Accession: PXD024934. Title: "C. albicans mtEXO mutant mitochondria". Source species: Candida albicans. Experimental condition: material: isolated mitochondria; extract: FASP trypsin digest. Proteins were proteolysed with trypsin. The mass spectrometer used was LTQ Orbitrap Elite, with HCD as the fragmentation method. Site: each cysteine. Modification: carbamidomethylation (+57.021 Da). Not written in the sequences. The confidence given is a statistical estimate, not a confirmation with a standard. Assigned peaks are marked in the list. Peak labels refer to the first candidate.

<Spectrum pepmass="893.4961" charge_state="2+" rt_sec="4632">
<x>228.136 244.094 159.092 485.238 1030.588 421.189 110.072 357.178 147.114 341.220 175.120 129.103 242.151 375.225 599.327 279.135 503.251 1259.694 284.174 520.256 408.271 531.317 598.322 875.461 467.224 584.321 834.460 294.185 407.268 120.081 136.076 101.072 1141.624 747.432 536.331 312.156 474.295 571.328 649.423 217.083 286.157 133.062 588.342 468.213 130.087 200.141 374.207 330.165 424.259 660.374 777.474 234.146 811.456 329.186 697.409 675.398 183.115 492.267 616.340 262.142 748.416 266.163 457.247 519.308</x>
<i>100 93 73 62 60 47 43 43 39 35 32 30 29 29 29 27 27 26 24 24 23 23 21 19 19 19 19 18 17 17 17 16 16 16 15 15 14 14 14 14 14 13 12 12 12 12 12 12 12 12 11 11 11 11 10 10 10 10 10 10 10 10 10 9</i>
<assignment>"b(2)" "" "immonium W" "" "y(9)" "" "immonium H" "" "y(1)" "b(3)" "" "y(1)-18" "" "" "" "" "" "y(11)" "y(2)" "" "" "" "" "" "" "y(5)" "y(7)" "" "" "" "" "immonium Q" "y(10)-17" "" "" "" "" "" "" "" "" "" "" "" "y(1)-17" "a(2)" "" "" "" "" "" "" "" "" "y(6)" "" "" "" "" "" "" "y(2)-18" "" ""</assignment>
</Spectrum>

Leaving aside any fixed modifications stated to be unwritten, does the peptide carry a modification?
The answer is no.

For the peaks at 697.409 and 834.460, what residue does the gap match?
With a residue mass of 137.059, histidine (H) matches the gap of 137.051.

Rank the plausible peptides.
INLWTQPVHLSNVHK [secure]

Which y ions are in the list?
y1, y2, y5, y6, y7, y9 and y11.

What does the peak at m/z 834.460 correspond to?
Peak at m/z 834.460, assigned y(7): the last 7 residues (HLSNVHK), charge 1+.

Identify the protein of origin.
Rho-GAP domain-containing protein (CAALFM_CR07190WA, A0A1D8PTF4), residues 505 to 519 (shared; other genes: 1).

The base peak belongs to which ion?
You are looking at b(2) at m/z 228.136, which corresponds to the first 2 residues (IN), charge 1+.